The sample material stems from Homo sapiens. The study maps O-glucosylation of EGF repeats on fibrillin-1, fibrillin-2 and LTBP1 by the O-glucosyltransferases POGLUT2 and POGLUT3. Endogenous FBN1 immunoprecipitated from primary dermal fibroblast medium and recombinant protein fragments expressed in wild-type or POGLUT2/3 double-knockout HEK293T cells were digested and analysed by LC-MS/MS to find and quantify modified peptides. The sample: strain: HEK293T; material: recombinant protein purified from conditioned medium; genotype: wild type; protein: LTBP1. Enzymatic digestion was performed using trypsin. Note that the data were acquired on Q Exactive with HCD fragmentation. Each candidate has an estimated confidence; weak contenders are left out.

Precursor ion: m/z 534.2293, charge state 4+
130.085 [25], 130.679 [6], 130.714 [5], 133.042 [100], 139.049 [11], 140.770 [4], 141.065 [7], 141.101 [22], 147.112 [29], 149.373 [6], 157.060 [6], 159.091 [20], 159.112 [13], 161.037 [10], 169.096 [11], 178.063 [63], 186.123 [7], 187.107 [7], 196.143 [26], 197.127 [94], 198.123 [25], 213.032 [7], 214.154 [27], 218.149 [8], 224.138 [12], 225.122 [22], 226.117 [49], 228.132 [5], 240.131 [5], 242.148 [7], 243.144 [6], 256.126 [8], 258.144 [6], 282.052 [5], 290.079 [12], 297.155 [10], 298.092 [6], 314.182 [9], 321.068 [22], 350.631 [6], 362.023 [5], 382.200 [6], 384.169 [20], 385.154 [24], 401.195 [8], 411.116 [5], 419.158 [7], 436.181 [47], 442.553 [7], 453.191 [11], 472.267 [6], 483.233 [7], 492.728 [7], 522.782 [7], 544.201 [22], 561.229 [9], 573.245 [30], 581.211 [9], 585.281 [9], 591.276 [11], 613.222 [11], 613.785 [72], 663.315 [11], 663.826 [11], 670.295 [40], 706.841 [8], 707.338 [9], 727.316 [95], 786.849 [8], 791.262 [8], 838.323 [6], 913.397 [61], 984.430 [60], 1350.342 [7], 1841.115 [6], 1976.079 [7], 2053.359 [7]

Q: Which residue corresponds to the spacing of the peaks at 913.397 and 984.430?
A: A difference of 71.033 is observed; it matches alanine (A), residue mass 71.037.

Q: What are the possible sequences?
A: QLC(cam)C(cam)C(cam)SVGK(cam)AWGPHC(cam)EK
Est. probability: 0.90

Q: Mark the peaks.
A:
- 130.085: y_1-NH3
- 133.042: C(cam) immonium
- 147.112: y_1
- 159.091: W immonium
- 159.112: int SV-CO
- 169.096: int SV-H2O
- 187.107: int SV
- 214.154: a_2
- 224.138: b_2-H2O
- 225.122: b_2-NH3
- 242.148: b_2
- 243.144: int GK(cam)
- 258.144: y_2-H2O
- 290.079: int C(cam)E
- 314.182: int GK(cam)A
- 321.068: int C(cam)C(cam)
- 384.169: b_3-H2O
- 385.154: b_3-NH3
- 419.158: y_3-NH3
- 436.181: y_3
- 442.553: y_11³⁺
- 492.728: y_8²⁺
- 544.201: b_4-H2O
- 573.245: y_4
- 585.281: y_9²⁺
- 613.785: y_10²⁺
- 663.315: y_11²⁺
- 670.295: y_5
- 706.841: y_12²⁺
- 707.338: y_12²⁺ 13C
- 727.316: y_6
- 786.849: y_13²⁺
- 791.262: b_6-H2O
- 913.397: y_7
- 984.430: y_8

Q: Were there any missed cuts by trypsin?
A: None present.